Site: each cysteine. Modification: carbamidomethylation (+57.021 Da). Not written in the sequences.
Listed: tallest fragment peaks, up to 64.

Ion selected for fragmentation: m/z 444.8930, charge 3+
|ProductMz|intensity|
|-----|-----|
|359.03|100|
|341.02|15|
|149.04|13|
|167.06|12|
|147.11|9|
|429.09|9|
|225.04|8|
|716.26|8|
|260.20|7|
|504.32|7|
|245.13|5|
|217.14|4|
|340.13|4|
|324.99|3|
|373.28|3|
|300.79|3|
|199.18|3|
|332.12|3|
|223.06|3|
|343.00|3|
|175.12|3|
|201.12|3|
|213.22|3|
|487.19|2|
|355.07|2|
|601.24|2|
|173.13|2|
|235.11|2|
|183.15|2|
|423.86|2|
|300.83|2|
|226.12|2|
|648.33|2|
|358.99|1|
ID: DSHFNDIMLLK
Confidence in the match: 0.99
Modified residues: none | Elemental formula: C59H93N15O18S | Theoretical neutral mass: 1331.6544 Da | Precursor error: +2.1 ppm | Bonds covered: 8 of 10 | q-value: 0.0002 | Residues whose order the peaks leave open: D1-H3
Identified fragments:
147.11 → y1
260.20 → y2
373.28 → y3
504.32 → y4
340.13 → b3
487.19 → b4
601.24 → b5
716.26 → b6

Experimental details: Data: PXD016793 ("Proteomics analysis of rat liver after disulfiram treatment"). This sample is of Rattus norvegicus origin. Experimental condition: strain: Sprague-Dawley; material: liver; treatment: none (standard diet alone); dose: 0 mg/kg body weight; medium: standard diet; time: 12 weeks. The proteins had been digested by trypsin. Data were collected with HCD fragmentation on Q Exactive.